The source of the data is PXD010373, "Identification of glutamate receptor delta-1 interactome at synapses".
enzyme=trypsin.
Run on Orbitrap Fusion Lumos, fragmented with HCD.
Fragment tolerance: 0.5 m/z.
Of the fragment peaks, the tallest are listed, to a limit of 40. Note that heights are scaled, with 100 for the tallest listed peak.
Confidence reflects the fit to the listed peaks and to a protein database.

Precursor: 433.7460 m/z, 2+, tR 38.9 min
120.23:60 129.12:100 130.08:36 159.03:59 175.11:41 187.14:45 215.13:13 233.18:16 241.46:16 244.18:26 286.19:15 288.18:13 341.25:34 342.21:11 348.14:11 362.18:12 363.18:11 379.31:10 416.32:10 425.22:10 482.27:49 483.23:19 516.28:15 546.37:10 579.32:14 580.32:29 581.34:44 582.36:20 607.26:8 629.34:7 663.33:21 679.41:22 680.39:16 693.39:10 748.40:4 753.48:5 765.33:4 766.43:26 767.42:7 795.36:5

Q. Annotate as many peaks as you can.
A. 159.03 (a2), 175.11 (y1), 187.14 (b2), 286.19 (b3), 288.18 (y2), 425.22 (y3), 482.27 (y4), 483.23 (y4 13C), 579.32 (b6), 581.34 (y5), 582.36 (y5 13C), 680.39 (y6), 795.36 (y7)

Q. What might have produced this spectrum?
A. {"ADVVGHLR": 0.99}

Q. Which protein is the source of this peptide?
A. Regulating synaptic membrane exocytosis protein 1 (Rims1, Q99NE5), residues 479 to 486.

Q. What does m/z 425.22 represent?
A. The identity of the m/z 425.22 peak is y3: the last 3 residues (HLR), charge 1+.